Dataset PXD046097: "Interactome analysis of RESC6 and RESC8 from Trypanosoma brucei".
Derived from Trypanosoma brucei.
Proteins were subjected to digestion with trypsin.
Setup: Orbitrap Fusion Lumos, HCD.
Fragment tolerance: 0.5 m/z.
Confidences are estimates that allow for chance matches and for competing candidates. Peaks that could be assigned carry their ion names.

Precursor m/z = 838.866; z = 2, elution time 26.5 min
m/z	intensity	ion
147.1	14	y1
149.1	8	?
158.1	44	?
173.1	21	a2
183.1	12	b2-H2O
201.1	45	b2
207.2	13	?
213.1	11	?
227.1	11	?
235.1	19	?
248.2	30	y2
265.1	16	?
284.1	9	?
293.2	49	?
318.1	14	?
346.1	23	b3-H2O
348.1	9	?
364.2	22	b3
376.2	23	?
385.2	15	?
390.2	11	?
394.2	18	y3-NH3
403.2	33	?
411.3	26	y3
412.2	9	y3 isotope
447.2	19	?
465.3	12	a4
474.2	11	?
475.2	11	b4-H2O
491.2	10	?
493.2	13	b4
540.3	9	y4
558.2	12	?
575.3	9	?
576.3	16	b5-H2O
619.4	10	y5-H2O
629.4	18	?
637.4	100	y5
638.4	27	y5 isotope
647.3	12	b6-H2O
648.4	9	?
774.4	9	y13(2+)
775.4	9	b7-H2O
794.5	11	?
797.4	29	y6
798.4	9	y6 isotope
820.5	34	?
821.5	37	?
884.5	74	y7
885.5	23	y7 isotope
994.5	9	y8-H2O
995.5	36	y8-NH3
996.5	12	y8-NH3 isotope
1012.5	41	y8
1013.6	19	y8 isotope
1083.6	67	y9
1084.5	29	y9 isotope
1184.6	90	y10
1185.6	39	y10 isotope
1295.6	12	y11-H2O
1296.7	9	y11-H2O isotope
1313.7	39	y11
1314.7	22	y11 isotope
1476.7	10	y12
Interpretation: EAYETAQSC(+57.02)PEYTK
How sure: 0.90
Next best: none in contention
Modifications: carbamidomethylation on C9; Chemical formula: C71H105N17O28S; Matched intensity: 69%; Source protein: 2-oxoglutarate dehydrogenase subunit, putative (Tb11.47.0004, Q387A7); Location: 541-554; Protein's organism: Trypanosoma brucei; Neutral mass: 1675.717 Da; Stretches of unproven order: none